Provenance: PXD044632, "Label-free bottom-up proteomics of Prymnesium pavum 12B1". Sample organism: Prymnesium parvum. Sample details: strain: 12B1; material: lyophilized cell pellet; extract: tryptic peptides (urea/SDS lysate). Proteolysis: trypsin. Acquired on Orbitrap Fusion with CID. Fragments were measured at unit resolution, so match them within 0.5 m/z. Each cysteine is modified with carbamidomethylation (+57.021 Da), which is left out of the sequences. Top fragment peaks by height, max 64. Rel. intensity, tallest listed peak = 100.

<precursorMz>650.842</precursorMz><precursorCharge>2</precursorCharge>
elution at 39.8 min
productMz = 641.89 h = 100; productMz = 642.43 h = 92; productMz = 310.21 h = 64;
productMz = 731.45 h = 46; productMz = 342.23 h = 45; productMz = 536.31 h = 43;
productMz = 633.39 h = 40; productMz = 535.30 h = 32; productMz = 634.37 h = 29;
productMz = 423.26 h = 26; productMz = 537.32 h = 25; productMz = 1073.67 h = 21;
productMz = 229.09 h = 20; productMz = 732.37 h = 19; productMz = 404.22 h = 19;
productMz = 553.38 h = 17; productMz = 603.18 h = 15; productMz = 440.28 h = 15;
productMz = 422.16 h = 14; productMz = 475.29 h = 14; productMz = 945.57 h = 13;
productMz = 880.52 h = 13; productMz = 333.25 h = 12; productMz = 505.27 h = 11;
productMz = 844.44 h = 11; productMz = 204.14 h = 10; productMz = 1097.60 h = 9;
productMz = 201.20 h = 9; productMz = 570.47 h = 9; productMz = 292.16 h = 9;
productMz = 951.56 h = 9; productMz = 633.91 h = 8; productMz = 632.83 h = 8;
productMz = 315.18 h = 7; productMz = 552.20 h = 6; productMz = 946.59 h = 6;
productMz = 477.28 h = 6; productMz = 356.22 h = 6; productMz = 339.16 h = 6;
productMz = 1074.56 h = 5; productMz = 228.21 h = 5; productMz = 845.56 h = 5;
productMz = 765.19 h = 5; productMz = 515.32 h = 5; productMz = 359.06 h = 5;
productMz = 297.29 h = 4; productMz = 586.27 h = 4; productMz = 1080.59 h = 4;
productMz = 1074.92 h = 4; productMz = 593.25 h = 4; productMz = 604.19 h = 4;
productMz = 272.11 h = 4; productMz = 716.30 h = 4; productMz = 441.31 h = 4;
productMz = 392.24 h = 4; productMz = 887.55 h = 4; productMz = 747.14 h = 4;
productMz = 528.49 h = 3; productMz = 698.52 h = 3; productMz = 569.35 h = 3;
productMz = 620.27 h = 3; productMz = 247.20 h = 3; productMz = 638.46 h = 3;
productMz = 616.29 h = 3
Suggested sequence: QVQTLQQAAEGK
Assignment confidence: 0.99
Cleavages seen: 9 of 11
Protein's organism: Prymnesium parvum
Precursor neutral mass: 1299.669 Da
Assigned peaks:
641.89 precursor-H2O^2
731.45 y(7)
1073.67 y(10)
732.37 y(7) iso1
404.22 y(4)
553.38 b(5)-NH3
440.28 b(4)-NH3
475.29 y(5)
945.57 y(9)
880.52 b(8)-NH3
333.25 y(3)
844.44 y(8)
204.14 y(2)
1097.60 b(10)
570.47 b(5)
951.56 b(9)-NH3
315.18 y(3)-H2O
946.59 y(9) iso1
356.22 b(3)
339.16 b(3)-NH3
1074.56 y(10) iso1
228.21 b(2)
845.56 y(8) iso1
586.27 y(6)-NH3
1080.59 b(10)-NH3
441.31 b(4)-NH3 iso1
698.52 b(6)